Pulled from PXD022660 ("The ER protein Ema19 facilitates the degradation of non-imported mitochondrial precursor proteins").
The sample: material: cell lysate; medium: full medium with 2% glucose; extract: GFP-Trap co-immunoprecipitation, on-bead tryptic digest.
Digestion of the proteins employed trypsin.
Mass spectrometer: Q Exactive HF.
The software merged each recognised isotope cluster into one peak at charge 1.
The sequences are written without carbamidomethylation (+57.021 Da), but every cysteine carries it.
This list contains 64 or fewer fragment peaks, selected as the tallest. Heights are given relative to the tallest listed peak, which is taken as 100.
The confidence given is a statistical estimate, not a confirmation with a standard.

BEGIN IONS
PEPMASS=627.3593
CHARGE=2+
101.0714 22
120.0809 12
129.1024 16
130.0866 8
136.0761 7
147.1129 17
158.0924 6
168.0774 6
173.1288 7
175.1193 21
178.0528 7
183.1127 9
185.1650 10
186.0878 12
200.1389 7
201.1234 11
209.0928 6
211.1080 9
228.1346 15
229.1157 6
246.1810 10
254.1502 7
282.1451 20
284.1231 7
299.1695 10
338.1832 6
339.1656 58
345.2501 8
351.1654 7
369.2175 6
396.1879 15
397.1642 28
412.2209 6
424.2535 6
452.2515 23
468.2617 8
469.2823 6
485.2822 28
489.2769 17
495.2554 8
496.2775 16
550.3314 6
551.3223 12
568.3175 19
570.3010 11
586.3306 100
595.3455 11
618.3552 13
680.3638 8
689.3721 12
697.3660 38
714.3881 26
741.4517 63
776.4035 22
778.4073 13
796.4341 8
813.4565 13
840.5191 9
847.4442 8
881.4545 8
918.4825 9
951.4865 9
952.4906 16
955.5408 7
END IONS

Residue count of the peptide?
12 residues long.

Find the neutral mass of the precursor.
1252.704 Da = 2 × (m/z − 1.00728).

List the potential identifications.
1. QGLDVPEGIVVK (very high, 99%)

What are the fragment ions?
101.0714,a1
129.1024,y1-H2O
130.0866,y1-NH3
147.1129,y1
158.0924,a2
168.0774,b2-H2O
186.0878,b2
246.1810,y2
282.1451,b3-NH3
284.1231,int(PEG)
299.1695,b3
345.2501,y3
396.1879,b4-H2O
495.2554,b5-H2O
496.2775,int(PEGIV)
595.3455,int(PEGIVV)
618.3552,p-H2O^2+
741.4517,y7
840.5191,y8
955.5408,y9

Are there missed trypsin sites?
None present.

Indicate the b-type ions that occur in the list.
b2 and b3.

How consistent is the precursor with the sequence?
The calculated m/z equals 627.3586; accordingly, the error equals +1.1 ppm.